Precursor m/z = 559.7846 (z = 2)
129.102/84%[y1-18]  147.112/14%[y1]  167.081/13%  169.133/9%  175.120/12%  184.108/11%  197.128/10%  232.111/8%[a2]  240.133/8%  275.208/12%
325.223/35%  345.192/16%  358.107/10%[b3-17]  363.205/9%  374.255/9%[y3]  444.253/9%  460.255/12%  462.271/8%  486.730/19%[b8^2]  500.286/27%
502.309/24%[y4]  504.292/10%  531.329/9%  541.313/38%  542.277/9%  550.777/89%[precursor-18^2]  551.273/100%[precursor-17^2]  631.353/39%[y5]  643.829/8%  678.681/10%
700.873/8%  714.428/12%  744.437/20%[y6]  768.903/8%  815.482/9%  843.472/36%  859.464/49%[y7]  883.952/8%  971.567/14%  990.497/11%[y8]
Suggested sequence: QMDLEQARK - near certain, 99%
Mods: none | Chemical formula: C45H79N15O16S | Theoretical neutral mass: 1117.5550 Da | Error: -0.3 ppm | Backbone bonds with an ion: 7 of 8 | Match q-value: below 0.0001 | From protein: HlyD family efflux transporter periplasmic adaptor subunit (Amuc_0694, B2UPZ6) | Position in protein: 224-232 | Species: Akkermansia muciniphila | Measured neutral mass: 1117.555 Da

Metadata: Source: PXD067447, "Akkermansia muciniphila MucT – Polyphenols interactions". Source species: Akkermansia muciniphila ATCC BAA-835. Proteins were cut into peptides with trypsin. Which instrument and fragmentation? Orbitrap Exploris 480 and HCD.